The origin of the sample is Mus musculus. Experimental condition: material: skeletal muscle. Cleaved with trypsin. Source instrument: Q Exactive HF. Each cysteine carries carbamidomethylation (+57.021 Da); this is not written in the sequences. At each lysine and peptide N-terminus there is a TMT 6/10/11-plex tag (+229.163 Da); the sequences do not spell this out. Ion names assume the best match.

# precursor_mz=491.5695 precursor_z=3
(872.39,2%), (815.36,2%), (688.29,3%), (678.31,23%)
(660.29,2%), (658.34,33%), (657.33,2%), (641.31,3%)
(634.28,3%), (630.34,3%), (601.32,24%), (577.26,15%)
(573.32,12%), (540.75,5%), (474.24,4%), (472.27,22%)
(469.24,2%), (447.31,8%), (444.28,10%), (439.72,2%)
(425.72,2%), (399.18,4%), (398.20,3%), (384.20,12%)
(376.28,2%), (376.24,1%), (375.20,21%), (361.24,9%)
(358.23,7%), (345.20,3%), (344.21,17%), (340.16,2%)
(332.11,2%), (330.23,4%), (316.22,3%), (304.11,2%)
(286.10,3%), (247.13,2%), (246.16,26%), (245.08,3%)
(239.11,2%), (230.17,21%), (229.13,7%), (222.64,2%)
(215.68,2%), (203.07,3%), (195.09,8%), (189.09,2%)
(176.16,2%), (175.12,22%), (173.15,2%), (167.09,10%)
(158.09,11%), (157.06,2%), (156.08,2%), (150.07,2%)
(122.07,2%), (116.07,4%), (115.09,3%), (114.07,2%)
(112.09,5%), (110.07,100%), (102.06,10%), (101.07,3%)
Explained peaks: y1 175.12, y2 246.16, y3 375.20, y5 577.26, y6 678.31, y7 815.36, y8 872.39, b1 344.21, b2 472.27, b3 601.32, b4 658.34, b5^2 398.20, y1-17 158.09, y2-17 229.13, y6-18 660.29, y7-18^2 399.18, b4-17 641.31, b6-18^2 439.72, b8-18^2 540.75, a1 316.22, a2 444.28, a3 573.32, a4 630.34, internal GH-28 167.09, internal TS 189.09, internal GH 195.09, internal SD 203.07, internal HT 239.11, internal DE 245.08, internal TSD-18 286.10, internal TSD 304.11, internal SDE 332.11, imm(Q) 101.07, imm(E) 102.06, imm(H) 110.07, imm(R-17) 112.09, intact tag 230.17
Sequences that fit:
1. NQEGHTSDEAR (confidence 99%)
Formula: C55[13C]4H94N19[15N]O24; Calculated monoisotopic mass: 1471.6854 Da; Source protein: NFX1-type zinc finger-containing protein 1 (Znfx1, Q8R151); Protein's organism: Mus musculus; Order not fixed by the main ion series: S7-D8